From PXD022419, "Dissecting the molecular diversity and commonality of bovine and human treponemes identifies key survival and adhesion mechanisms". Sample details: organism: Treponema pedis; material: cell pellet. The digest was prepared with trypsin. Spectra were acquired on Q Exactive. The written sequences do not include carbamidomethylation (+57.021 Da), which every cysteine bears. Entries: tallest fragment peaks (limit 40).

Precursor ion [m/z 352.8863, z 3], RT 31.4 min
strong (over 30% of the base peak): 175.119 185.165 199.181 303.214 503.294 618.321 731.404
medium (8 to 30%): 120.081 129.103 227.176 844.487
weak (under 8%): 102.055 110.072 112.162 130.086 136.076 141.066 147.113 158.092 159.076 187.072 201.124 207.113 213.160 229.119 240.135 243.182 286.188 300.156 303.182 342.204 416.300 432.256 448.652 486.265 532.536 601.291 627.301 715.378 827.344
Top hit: VIILDAEKR
Conf.: 99%
Matched intensity: 89% | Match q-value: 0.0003 | Protein: Transcription termination/antitermination protein NusA (nusA, S5ZWX3) | Position in protein: 297-305 | Precursor neutral mass: 1055.637 Da | Residues whose order the peaks leave open: V1-I2
Explained peaks:
* 618.32 = y_5
* 731.40 = y_6
* 199.18 = internal II-CO
* 503.29 = y_4
* 185.17 = a_2
* 303.21 = y_2
* 175.12 = y_1
* 844.49 = y_7
* 227.18 = internal II
* 213.16 = b_2
* 432.26 = y_3
* 286.19 = y_2-NH3
* 601.29 = y_5-NH3
* 229.12 = internal LD
* 102.06 = imm(E)
* 201.12 = internal LD-CO
* 158.09 = y_1-NH3
* 187.07 = internal DA
* 486.27 = y_4-NH3
* 159.08 = internal DA-CO
* 300.16 = internal LDA
* 342.20 = internal ILD